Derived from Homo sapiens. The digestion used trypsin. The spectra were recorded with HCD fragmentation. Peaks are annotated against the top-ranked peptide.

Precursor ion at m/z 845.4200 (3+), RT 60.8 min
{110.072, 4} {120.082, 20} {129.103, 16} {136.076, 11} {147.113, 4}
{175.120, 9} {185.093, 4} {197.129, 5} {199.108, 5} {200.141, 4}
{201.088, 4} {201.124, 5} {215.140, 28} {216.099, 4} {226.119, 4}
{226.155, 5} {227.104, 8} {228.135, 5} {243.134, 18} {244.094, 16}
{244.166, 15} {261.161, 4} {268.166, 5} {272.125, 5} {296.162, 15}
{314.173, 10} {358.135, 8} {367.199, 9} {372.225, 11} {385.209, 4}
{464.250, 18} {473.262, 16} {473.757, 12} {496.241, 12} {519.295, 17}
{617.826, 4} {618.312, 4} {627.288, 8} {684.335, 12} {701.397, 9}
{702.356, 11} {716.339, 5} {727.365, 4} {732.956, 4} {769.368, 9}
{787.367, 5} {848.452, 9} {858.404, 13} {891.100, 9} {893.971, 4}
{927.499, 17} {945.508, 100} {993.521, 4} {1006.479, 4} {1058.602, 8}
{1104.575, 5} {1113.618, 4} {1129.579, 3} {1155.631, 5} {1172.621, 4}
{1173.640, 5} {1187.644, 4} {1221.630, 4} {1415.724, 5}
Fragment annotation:
147.113: y(1) +K
244.166: y(2) +P
372.225: y(4) +GA
519.295: y(5) +F
848.452: y(8) +ESI
945.508: y(9) +P
473.262: y(9)++
1058.602: y(10) +L
1415.724: y(13) +NEN
243.134: b(2) +EL
314.173: b(3) +A
385.209: b(4) +A
716.339: b(7) +EMA
787.367: b(8) +A
858.404: b(9) +A
129.103: y(1)-H2O
226.155: y(2)-H2O
701.397: y(7)-H2O
927.499: y(9)-H2O
464.250: y(9)-H2O++
296.162: b(3)-H2O
367.199: b(4)-H2O
496.241: b(5)-H2O
627.288: b(6)-H2O
215.140: a(2)
199.108: int(PE-CO)
200.141: int(LN-CO)
201.088: int(AE)
201.124: int(SI)
216.099: int(NE-CO)
226.119: int(GAP)
227.104: int(PE)
228.135: int(LN)
244.094: int(NE)
261.161: int(FL)
272.125: int(AAE)
358.135: int(NEN)
120.082: immonium F
Best candidate: ELAAEMAAAFLNENLPESIFGAPK as its M+1 isotope (uncertain) / ELAAEMAAAFLN(+0.98)ENLPESIFGAPK (outside chance) / ELAAEMAAAFLNEN(+0.98)LPESIFGAPK (outside chance)
Source protein: Splicing factor 3B subunit 3 (SF3B3, Q15393); Taxon: Homo sapiens; Measured neutral mass: 2533.238 Da (M+1 peak)